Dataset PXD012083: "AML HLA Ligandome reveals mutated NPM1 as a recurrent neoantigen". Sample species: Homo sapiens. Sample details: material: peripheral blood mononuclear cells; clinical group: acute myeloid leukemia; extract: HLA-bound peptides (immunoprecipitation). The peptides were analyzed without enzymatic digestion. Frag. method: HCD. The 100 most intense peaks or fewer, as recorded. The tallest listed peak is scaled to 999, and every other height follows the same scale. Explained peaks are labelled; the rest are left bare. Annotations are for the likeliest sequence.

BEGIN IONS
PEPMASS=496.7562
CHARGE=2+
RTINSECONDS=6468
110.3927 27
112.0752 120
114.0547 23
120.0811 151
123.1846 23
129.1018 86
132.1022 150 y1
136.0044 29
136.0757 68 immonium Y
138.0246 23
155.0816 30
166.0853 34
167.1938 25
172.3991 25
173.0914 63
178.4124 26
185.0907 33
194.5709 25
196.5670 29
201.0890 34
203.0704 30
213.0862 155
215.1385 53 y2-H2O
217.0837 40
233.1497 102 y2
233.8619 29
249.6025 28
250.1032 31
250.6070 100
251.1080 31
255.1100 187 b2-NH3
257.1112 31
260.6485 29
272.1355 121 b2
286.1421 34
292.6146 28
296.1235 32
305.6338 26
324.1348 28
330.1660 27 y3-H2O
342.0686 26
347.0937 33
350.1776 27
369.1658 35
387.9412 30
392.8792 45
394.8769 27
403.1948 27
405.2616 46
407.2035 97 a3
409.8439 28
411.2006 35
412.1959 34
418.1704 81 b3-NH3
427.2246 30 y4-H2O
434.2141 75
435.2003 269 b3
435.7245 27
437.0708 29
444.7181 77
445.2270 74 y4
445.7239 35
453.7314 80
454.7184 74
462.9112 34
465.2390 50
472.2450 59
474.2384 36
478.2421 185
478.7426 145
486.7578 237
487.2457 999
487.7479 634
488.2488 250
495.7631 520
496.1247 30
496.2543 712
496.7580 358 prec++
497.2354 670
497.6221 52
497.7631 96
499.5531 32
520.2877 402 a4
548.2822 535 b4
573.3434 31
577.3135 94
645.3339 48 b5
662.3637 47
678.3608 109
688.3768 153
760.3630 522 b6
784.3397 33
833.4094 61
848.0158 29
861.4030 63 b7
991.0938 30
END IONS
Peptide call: DRYLPDTL
How sure: 99%
Other possibilities: none
PTMs: none | Monoisotopic mass: 991.4975 Da | Precursor mass error: +0.4 ppm | Matched intensity: 30% | Bonds covered: 6 of 7 | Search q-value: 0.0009 | Protein: Catechol O-methyltransferase (COMT, P21964) | Location: 195-202 | Protein's organism: Homo sapiens | Precursor neutral mass: 991.498 Da